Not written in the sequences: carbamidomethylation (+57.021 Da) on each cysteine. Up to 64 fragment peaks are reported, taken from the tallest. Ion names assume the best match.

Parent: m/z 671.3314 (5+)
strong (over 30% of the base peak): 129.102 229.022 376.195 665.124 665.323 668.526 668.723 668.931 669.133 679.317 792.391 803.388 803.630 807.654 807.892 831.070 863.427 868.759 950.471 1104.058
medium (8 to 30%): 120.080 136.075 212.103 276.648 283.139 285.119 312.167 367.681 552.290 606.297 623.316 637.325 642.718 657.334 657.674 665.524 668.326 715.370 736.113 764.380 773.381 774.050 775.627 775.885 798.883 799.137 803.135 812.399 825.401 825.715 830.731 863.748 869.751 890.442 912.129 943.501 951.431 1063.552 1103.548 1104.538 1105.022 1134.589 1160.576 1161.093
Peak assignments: 285.119 -> y2 +HE, 552.290 -> b5, 276.648 -> b5 2+, 312.167 -> b6 2+ +A, 376.195 -> b7 2+ +Q, 120.080 -> b2-H2O 2+, 606.297 -> b6-NH3, 367.681 -> b7-NH3 2+, 136.075 -> Imm-Y
Match: KQASHAQLGDAYDQEIRELRATLEMVNHE (60%)

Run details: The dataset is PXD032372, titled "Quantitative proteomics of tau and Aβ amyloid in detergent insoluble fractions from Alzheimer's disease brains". Sample organism: Homo sapiens. Conditions of this sample: material: frontal cortex; clinical group: Alzheimer's disease. Proteins were cut into peptides with Lys-N. Spectra were acquired by HCD fragmentation; the instrument was Orbitrap Eclipse.